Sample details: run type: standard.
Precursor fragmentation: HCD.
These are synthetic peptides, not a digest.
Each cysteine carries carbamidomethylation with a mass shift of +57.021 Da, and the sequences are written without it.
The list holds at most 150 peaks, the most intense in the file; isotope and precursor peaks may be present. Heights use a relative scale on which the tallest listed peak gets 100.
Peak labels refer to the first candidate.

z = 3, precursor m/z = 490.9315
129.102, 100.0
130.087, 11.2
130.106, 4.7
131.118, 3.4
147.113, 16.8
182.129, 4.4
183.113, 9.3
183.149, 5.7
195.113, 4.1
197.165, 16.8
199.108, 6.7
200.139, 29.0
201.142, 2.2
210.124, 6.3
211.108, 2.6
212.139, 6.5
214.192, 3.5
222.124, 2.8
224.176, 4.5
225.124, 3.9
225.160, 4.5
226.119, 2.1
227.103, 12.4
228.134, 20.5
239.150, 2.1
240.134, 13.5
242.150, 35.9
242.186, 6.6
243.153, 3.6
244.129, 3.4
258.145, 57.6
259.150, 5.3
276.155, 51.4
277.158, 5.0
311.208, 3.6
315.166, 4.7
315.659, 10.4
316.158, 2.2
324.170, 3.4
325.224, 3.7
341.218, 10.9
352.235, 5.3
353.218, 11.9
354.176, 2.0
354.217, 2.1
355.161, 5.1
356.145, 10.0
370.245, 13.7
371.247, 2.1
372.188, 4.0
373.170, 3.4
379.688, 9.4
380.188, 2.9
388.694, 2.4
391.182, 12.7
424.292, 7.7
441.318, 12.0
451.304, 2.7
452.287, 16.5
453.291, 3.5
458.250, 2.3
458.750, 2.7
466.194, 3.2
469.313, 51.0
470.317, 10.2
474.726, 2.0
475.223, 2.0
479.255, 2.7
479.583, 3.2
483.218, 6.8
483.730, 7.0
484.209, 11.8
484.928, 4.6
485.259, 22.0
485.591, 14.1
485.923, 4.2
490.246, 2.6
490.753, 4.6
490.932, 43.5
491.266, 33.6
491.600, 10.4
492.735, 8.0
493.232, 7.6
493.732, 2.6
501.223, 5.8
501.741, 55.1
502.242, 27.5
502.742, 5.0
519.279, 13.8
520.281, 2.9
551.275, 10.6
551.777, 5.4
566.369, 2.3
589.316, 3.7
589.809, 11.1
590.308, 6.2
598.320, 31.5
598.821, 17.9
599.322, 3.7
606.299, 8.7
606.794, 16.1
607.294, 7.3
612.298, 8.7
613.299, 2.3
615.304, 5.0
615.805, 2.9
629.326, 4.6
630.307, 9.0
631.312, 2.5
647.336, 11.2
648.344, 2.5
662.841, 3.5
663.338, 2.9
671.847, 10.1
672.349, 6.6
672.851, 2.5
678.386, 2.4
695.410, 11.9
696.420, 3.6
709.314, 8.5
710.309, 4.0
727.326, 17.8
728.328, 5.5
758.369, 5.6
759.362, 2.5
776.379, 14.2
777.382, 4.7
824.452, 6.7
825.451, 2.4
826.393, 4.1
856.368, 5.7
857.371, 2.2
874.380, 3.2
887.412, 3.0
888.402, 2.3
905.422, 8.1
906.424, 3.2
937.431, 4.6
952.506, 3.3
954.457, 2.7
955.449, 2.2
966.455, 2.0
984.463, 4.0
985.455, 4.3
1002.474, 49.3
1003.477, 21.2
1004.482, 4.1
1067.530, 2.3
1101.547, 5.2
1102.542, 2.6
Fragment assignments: 129.102 y1-H2O, 258.145 y2-H2O, 501.741 y8 2+, 276.155 y2, 469.313 b4, 1002.474 y8, 490.932 precursor 3+, 242.150 int IQ, 491.266 precursor 3+ isotope, 598.320 b10 2+, 200.139 int QV-CO, 502.242 y8 2+ isotope, 485.259 precursor-NH3 3+, 1003.477 y8 isotope, 228.134 int QV, 598.821 b10 2+ isotope, 727.326 int PEEQKD, 147.113 y1, 452.287 b4-NH3, 606.794 y10-NH3 2+, 776.379 y6, 485.591 precursor-NH3 3+ isotope, 519.279 y4, 370.245 b3, 391.182 y3, 227.103 int PE, 441.318 a4, 353.218 b3-NH3, 695.410 b6, 130.087 y1-NH3, 647.336 y5, 589.809 b10-NH3 2+, 341.218 int IQV, 551.275 y9 2+, 315.659 y5-NH3 2+, 491.600 precursor 3+ 2nd isotope, 470.317 b4 isotope, 671.847 y11 2+, 356.145 int PEE, 379.688 y6-H2O 2+, 630.307 y5-NH3, 606.299 y10-H2O 2+, 612.298 int PEEQK, 905.422 y7, 492.735 y8-H2O 2+, 493.232 y8-H2O 2+ isotope, 607.294 y10-NH3 2+ isotope, 824.452 b7, 199.108 int PE-CO, 672.349 y11 2+ isotope, 242.186 b2, 590.308 b10-NH3 2+ isotope, 758.369 y6-H2O, 728.328 int PEEQKD isotope, 551.777 y9 2+ isotope, 352.235 b3-H2O, 259.150 y2-H2O isotope, 1101.547 y9, 615.304 y10 2+, 277.158 y2 isotope, 502.742 y8 2+ 2nd isotope, 130.106 y1-H2O isotope, 315.166 y5-H2O 2+, 777.382 y6 isotope, 484.928 precursor-H2O 3+, 629.326 y5-H2O, 224.176 b2-H2O, 225.160 b2-NH3, 985.455 y8-NH3, 485.923 precursor-NH3 3+ 2nd isotope, 1004.482 y8 2nd isotope, 984.463 y8-H2O, 372.188 int QKD, 589.316 b10-H2O 2+, 599.322 b10 2+ 2nd isotope, 243.153 int IQ isotope, 696.420 b6 isotope, 453.291 b4-NH3 isotope, 662.841 b11 2+, 214.192 a2, 373.170 y3-H2O, 324.170 y5 2+, 244.129 int KD, 952.506 b8, 906.424 y7 isotope, 887.412 y7-H2O, 663.338 b11 2+ isotope, 520.281 y4 isotope, 615.805 y10 2+ isotope, 380.188 y6-H2O 2+ isotope, 451.304 b4-H2O, 1102.542 y9 isotope, 493.732 y8-H2O 2+ 2nd isotope, 631.312 y5-NH3 isotope, 648.344 y5 isotope, 672.851 y11 2+ 2nd isotope, 825.451 b7 isotope, 678.386 b6-NH3, 388.694 y6 2+, 888.402 y7-NH3, 613.299 int PEEQK isotope, 566.369 b5, 201.142 int QV-CO isotope, 316.158 y5-NH3 2+ isotope, 371.247 b3 isotope
Candidate: KIQVPEEQKDEK
Chance of being right: 99%
Chemical formula: C63H107N17O23
Order not fixed by the main ion series: none